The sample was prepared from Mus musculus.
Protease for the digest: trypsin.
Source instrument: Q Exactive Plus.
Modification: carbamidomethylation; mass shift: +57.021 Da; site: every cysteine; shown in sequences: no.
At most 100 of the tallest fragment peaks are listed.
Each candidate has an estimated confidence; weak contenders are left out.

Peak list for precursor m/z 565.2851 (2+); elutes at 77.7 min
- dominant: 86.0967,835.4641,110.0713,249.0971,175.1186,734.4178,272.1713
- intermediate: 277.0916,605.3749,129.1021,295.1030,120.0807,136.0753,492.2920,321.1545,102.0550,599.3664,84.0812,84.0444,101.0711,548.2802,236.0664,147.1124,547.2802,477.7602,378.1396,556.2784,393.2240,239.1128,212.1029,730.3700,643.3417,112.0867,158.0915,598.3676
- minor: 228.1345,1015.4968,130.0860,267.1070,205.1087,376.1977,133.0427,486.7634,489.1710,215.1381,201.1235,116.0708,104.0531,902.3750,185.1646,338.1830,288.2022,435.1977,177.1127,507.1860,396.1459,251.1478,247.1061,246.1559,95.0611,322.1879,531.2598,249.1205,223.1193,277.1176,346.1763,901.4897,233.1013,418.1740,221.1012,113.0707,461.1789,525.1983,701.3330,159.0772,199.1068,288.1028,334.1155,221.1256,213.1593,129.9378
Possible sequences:
  [Acetyl]-DHTEIVFAR (prob. 0.85)
Modified residues: acetylation on the N-terminus; Calculated mass: 1128.5564 Da; Matched intensity: 60%; Bonds covered: 8 of 8; Protein match: Sodium/potassium-transporting ATPase subunit alpha-2 (Atp1a2, Q6PIE5); Neutral mass: 1128.556 Da
Ions assigned: immonium E-H2O 84.0444, immonium L/I 86.0967, immonium E 102.0550, immonium H 110.0713, immonium R-NH3 112.0867, immonium F 120.0807, y1-NH3 158.0915, y1 175.1186, int IV-CO 185.1646, int IV 213.1593, int HT-H2O 221.1012, int HT 239.1128, y2 246.1559, a2 267.1070, b2-H2O 277.0916, b2 295.1030, y3-NH3 376.1977, b3-H2O 378.1396, y3 393.2240, b3 396.1459, y8-H2O²⁺ 477.7602, y8²⁺ 486.7634, y4 492.2920, b4-H2O 507.1860, b4 525.1983, prec-H2O²⁺ 556.2784, y5 605.3749, y6 734.4178, y7 835.4641